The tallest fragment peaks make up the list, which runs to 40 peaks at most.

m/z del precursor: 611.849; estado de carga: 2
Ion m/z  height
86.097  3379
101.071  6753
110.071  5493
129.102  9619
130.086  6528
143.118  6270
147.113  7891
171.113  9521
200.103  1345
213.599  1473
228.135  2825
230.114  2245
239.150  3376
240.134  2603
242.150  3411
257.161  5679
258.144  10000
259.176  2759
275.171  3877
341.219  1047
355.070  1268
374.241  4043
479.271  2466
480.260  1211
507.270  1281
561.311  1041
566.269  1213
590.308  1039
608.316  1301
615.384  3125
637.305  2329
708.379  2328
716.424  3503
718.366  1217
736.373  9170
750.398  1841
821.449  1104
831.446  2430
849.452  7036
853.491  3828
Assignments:
y1 +K: 147.113
y2 +Q: 275.171
y3 +V: 374.241
y6 +GAI: 615.384
y7 +T: 716.424
y8 +H: 853.491
b2 +VA: 171.113
b3 +A: 242.150
b5 +QH: 507.270
b6 +T: 608.316
b8 +GA: 736.373
b9 +I: 849.452
y1-H2O: 129.102
y1-NH3: 130.086
y2-H2O: 257.161
y2-NH3: 258.144
b6-H2O: 590.308
b8-H2O: 718.366
b9-H2O: 831.446
a2: 143.118
a5: 479.271
a8: 708.379
int. AQ: 200.103
int. VQ: 228.135
int. TGA: 230.114
int. IVQ: 341.219
L/I immonium: 86.097
Q immonium: 101.071
H immonium: 110.071
Top hit: VAAQHTGAIVQK (99%)
Modifications: none
Chemical formula: C53H91N17O16
Theoretical neutral mass: 1221.6830 Da
Intensity explained: 86%
Bonds covered: 9 of 11
Order not fixed by the main ion series: V1-A2, G7-A8

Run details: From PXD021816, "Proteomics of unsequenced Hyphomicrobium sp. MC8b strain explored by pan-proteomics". Sample from Hyphomicrobium sp. MC8b. Conditions of this sample: strain: MC8b; material: cells; medium: mineral minimal medium; time: exponential phase; genome: PRJEB40967. Proteolysis: trypsin. Data acquired on Q Exactive HF.